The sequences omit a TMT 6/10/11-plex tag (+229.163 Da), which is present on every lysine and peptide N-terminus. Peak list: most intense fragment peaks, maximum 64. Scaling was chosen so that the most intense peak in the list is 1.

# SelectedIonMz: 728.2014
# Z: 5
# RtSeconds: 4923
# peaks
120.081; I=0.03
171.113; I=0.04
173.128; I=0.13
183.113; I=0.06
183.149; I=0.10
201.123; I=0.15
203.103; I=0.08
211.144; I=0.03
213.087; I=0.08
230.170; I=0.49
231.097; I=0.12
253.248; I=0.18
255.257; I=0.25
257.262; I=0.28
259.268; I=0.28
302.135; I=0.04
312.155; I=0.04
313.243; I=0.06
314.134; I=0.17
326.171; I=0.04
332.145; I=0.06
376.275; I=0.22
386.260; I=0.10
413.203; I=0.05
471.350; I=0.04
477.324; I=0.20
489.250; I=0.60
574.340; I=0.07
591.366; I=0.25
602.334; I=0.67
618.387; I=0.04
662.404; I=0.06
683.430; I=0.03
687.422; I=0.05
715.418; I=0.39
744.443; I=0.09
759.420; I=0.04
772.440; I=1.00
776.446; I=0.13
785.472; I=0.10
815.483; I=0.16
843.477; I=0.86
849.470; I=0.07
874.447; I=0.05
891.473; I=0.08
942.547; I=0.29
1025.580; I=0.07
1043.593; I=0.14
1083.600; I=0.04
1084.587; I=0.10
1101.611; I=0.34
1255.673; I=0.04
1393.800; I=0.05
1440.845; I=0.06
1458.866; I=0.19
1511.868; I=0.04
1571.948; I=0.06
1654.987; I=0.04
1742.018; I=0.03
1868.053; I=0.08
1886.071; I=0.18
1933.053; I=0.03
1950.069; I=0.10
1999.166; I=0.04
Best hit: GSDILGAVTETVSDIGSSM[Oxidation]IKPIDNANTK
Confidence: 99%
PTMs: oxidation on M19 | Elemental formula: C147[13C]12H269N36[15N]3O54S | Monoisotopic mass: 3635.9536 Da | Precursor mass error: +4.7 ppm | Explained intensity: 84% | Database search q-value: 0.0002
Interpreted peaks:
171.113  internal LG
173.128  internal VT-CO
183.113  internal VT-H2O
183.149  internal PI-CO
201.123  internal VT
203.103  internal TE-CO
211.144  internal PI
213.087  internal TE-H2O
230.170  tag ion
231.097  internal TE
302.135  internal VSD
314.134  internal TET-H2O
326.171  internal PID
332.145  internal TET
376.275  y1+
471.350  internal IK
477.324  y2+
489.250  b3+
574.340  y3-NH3+
591.366  y3+
602.334  b4+
618.387  internal M[Oxidation]IK
662.404  y4+
683.430  internal KPID
687.422  a5+
715.418  b5+
744.443  a6+
759.420  y5-NH3+
772.440  b6+
776.446  y5+
815.483  a7+
843.477  b7+
874.447  y6-NH3+
891.473  y6+
942.547  b8+
1025.580  b9-H2O+
1043.593  b9+
1083.600  y8-H2O+
1084.587  y8-NH3+
1101.611  y8+
1255.673  b11-H2O+
1440.845  y9-H2O+
1458.866  y9+
1571.948  y10+
1654.987  y11-CH4SO+
1742.018  y12-CH4SO+
1886.071  y14-CH4SO+
1933.053  y14-NH3+
1950.069  y14+
1999.166  y15-CH4SO+

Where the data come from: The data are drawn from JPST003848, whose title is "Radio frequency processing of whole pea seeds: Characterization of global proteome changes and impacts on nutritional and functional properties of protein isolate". In terms of species, the sample is from Lathyrus oleraceus subsp. oleraceus. Conditions of this sample: material: seed protein isolate. The peptides come from proteins digested with trypsin. Source instrument: Q Exactive.